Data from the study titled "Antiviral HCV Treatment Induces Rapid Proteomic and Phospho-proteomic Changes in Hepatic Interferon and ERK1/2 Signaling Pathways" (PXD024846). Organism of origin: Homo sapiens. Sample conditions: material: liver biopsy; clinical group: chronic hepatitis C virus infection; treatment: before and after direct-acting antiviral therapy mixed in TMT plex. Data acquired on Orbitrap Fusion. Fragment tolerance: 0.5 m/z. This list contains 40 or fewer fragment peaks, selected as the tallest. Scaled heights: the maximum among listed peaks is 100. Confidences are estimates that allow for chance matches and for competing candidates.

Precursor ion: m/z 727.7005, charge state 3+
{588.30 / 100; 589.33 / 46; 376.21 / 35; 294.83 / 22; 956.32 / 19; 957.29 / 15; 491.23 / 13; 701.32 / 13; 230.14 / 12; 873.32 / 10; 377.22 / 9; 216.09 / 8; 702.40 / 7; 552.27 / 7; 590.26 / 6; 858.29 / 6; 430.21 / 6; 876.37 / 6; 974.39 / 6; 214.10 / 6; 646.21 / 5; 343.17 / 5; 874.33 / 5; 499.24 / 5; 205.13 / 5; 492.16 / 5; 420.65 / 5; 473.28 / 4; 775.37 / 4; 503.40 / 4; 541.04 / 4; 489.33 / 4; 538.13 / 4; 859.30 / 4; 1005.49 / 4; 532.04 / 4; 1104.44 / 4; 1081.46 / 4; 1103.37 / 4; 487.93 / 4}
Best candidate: [+229.1629]-ISS[+79.9663]FETFGSSQLPDK[+229.1629]
How sure: low, 60%
Runners-up: [+229.1629]-IS[+79.9663]SFETFGSSQLPDK[+229.1629] (low, 40%)
Organism: Homo sapiens
Identified fragments under the best match:
376.21 y1 +K[+229.1629]
491.23 y2 +D
588.30 y3 +P
294.83 y3^2+
701.32 y4 +L
343.17 b1 +[+229.1629]-I
430.21 b2 +S
873.32 b5 +S[+79.9663]FE
974.39 b6 +T
473.28 y2-18
499.24 b3-98
775.37 b5-98
956.32 b6-18
552.27 b7-18^2+
377.22 y1 iso1
492.16 y2 iso1
589.33 y3 iso1
702.40 y4 iso1
874.33 b5 iso1